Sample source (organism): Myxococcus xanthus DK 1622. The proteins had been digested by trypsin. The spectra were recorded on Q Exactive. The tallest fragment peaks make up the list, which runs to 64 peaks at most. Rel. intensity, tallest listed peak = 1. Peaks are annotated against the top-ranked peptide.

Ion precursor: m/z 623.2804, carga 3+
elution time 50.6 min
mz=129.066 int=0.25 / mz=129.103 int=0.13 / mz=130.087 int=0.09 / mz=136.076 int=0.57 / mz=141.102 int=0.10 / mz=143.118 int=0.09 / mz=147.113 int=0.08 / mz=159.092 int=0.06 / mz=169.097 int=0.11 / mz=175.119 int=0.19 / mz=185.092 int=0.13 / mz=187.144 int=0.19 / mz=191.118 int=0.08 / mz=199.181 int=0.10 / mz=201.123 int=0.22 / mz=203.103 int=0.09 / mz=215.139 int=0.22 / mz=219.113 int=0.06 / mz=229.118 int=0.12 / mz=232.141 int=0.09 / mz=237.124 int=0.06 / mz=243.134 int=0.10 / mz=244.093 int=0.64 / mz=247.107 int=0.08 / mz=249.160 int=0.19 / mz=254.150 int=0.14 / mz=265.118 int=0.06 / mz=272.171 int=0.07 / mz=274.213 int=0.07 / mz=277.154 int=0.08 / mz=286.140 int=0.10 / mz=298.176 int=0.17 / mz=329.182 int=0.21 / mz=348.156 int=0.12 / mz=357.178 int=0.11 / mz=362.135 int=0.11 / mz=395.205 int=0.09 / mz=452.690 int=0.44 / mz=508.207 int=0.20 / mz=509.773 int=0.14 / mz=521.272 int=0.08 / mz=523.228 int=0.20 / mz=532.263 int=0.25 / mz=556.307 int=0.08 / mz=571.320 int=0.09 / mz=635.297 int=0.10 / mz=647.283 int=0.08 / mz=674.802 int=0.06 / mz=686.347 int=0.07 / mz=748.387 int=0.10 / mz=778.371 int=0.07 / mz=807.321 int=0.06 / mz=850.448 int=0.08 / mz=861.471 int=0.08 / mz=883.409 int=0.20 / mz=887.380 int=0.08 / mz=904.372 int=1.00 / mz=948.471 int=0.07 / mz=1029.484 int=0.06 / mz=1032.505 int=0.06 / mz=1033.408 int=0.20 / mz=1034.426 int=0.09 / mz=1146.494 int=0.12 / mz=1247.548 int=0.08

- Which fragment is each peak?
  y7: 904.372
b3: 244.093
imm. Y: 136.076
y7 2+: 452.690
y4: 532.263
b2: 129.066
int DL-CO: 201.123
int TL: 215.139
a4: 329.182
y8-H2O 2+: 508.207
y8: 1033.408
int TL-CO: 187.144
int LY-CO: 249.160
y1: 175.119
int TT-H2O: 185.092
int DL: 229.118
y9: 1146.494
b4: 357.178
int LE: 243.134
y3: 395.205
int TT: 203.103
y2: 232.141
int YT-H2O: 247.107
int LY: 277.154
y10: 1247.548
y11 2+: 674.802
y6: 807.321
int YT-CO: 237.124
int YT: 265.118

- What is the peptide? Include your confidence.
  GADLYTTLEPC[Carbamidomethyl]DHYGR
Confidence in the match: 99%